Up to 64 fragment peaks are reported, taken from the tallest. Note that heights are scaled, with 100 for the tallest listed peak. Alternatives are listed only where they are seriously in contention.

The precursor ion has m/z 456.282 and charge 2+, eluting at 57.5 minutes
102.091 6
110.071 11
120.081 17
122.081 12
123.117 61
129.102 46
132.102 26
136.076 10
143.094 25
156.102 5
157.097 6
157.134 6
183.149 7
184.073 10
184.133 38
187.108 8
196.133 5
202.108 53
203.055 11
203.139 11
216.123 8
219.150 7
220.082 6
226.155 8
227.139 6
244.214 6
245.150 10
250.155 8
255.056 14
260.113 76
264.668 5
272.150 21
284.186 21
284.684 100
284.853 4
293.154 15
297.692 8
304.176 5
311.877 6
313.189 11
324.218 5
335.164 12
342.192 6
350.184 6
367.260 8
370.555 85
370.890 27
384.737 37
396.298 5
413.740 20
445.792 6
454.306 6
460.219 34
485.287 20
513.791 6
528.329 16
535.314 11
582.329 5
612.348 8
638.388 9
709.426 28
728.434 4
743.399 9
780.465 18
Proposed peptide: KPILEGAAL - 0.90
Modifications: none
Calculated mass: 910.5488 Da
Intensity explained: 10%
Cleavages seen: 4 of 8
From protein: HAUS augmin-like complex subunit 3 (HAUS3, Q68CZ6)
Protein positions: 69-77
Taxon: Homo sapiens
Fragment matches: 132.102 is y1 | 203.139 is y2 | 226.155 is b2 | 313.189 is y4-18 | 638.388 is b6 | 709.426 is b7 | 780.465 is b8

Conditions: The sample was obtained from Homo sapiens. Sample details: clinical group: metastatic ovarian cancer; extract: HLA class I immunopeptidome. Protease treatment was omitted before the peptides were measured. Instrument: Orbitrap Eclipse (fragmentation by HCD).